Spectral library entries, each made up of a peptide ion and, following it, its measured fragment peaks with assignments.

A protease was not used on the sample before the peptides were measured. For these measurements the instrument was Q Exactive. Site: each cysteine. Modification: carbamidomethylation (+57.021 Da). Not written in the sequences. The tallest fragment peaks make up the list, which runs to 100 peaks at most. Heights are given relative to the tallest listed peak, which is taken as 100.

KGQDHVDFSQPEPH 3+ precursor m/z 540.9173
141.102 [2]
156.077 [41] y(1)
169.098 [3] b(2)-NH3
187.108 [9]
199.072 [3]
199.108 [12] int(PE-CO)
199.471 [2]
202.109 [3]
226.155 [2]
227.103 [12] int(PE)
235.108 [8] int(FS)
235.119 [57] y(2)-H2O
240.116 [4] y(4)^2
244.129 [4]
253.130 [100] y(2)
261.127 [9]
269.641 [9]
275.124 [3] b(5)-NH3^2
283.638 [3] b(5)^2
298.169 [3]
332.125 [4]
337.151 [3]
352.163 [4] int(DHV)
364.162 [5] y(3)-H2O
382.173 [21] y(3)
390.687 [23] b(7)^2
430.720 [4]
441.709 [3]
450.222 [4]
464.219 [11] b(8)^2
470.749 [3]
476.285 [9]
479.225 [33] y(4)
486.767 [3]
498.729 [10] b(9)-H2O^2
507.245 [5]
516.251 [5]
548.259 [5] b(5)-H2O
554.248 [4]
562.760 [10] b(10)-H2O^2
566.268 [23] b(5)
571.765 [5] b(10)^2
574.297 [4]
590.260 [6] y(5)-NH3
613.343 [3]
652.269 [6]
665.334 [5] b(6)
714.388 [5]
742.416 [5]
762.357 [5] b(7)-H2O
780.364 [15] b(7)
841.389 [4] y(7)
956.410 [10] y(8)
996.453 [6] b(9)-H2O
1014.461 [9] b(9)
1142.522 [12] b(10)
Estimated probability: 99%